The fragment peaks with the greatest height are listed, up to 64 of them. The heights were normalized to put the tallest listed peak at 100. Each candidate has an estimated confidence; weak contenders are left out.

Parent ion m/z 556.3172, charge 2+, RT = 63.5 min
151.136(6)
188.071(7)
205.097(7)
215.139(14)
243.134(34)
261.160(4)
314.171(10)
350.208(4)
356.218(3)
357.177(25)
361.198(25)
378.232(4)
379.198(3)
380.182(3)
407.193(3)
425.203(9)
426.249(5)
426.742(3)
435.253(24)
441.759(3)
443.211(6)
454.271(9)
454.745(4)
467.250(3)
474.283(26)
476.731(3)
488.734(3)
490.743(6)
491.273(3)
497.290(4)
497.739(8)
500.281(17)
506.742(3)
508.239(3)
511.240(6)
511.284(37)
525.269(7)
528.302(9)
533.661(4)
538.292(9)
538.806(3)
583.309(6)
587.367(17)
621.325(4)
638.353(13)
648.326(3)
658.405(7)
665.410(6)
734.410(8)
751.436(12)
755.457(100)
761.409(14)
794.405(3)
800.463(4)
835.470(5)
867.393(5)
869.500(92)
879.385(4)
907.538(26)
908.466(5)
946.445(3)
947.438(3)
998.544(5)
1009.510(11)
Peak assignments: 205.097 y1 +W; 361.198 y2 +R; 474.283 y3 +L; 587.367 y4 +L; 658.405 y5 +A; 755.457 y6 +P; 378.232 y6^2+; 869.500 y7 +N; 435.253 y7^2+; 998.544 y8 +E; 243.134 b2 +IE; 357.177 b3 +N; 525.269 b5 +PA; 638.353 b6 +L; 751.436 b7 +L; 907.538 b8 +R; 454.271 b8^2+; 426.742 y7-17^2+; 508.239 b5-17; 621.325 b6-17; 734.410 b7-17; 215.139 a2
Top hit: IENPALLRW (0.99)
PTMs: none; Theoretical neutral mass: 1110.6186 Da; Backbone bonds with an ion: 8 of 8; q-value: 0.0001; Protein match: NADH dehydrogenase [ubiquinone] 1 beta subcomplex subunit 4 (NDUFB4, O95168); Protein positions: 60-68; Taxon: Homo sapiens; Order taken from the database: none

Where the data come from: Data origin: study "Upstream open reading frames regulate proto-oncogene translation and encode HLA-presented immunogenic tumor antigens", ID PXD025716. Taxon: Homo sapiens. Recorded for this sample: material: CD34-enriched hematopoietic progenitor cells from mobilized blood; clinical group: benign (no hematological malignancy); extract: HLA class I peptides (W6/32 immunoaffinity); method: nano-LC-MS/MS, Orbitrap Fusion Lumos, CID, positive. Sample preparation did not include digestion with a protease. Fragmentation technique: CID.